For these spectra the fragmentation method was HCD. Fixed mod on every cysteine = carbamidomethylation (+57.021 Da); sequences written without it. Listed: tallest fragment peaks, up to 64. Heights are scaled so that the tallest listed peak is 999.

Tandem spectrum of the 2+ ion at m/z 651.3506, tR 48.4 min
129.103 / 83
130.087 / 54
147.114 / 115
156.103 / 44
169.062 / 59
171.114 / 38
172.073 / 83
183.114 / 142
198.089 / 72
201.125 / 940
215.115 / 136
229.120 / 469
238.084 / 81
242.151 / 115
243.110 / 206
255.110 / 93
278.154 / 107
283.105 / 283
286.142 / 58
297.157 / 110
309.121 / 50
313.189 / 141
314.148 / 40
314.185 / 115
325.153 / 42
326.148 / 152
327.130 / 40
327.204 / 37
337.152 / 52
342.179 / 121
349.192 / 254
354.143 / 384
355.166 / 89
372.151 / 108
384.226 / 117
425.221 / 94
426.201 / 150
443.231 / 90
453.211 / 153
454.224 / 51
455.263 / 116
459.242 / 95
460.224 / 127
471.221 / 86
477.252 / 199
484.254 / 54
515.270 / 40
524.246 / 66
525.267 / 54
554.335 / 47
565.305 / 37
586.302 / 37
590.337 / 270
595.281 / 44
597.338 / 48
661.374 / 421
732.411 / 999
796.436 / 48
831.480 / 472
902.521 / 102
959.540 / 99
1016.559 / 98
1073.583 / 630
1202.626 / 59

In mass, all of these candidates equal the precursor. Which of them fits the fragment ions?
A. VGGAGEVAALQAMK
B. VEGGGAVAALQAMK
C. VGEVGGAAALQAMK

B = VEGGGAVAALQAMK. Matched b and y ions by option: 11 for A, 16 for B and 11 for C.

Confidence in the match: 0.99
Labelled peaks:
  732.411 y7
  201.125 a2
  1073.583 y12
  831.480 y8
  229.120 b2
  661.374 y6
  590.337 y5
  349.192 y3
  243.110 int. GGGA
  477.252 y4
  453.211 b6-H2O
  313.189 int. ALQ
  460.224 y4-NH3
  384.226 int. AALQ
  242.151 int. LQ
  147.114 y1
  278.154 y2
  902.521 y9
  959.540 y10
  1016.559 y11
  459.242 y4-H2O
  471.221 b6
  129.103 y1-H2O
  172.073 int. GGG
  1202.626 y13
  286.142 b3
  130.087 y1-NH3
  325.153 b4-H2O
  171.114 int. AV